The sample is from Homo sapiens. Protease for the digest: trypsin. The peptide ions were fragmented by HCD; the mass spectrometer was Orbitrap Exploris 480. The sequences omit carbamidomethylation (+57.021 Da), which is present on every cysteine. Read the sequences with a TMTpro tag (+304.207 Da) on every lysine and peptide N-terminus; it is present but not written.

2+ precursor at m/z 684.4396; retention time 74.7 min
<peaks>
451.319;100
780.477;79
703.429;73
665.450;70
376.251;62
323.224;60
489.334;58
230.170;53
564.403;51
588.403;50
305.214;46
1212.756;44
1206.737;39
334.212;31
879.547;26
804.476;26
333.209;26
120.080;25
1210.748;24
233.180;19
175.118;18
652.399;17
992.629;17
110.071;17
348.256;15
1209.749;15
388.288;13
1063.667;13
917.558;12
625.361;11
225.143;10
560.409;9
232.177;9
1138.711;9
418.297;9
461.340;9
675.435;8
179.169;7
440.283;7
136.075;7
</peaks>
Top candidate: ALVDTLK [near certain]
Chemical formula: C50[13C]14H112N10[15N]4O17
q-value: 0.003
Neutral mass: 1366.865 Da
Order taken from the database: none
Peak assignments:
y1	451.319
y2	564.403
y3	665.450
y4	780.477
y5	879.547
y6	992.629
b1	376.251
b2	489.334
b3	588.403
b4	703.429
b5	804.476
b6	917.558
a1	348.256
a2	461.340
a3	560.409
parent-H2O++	675.435
cleaved tag	305.214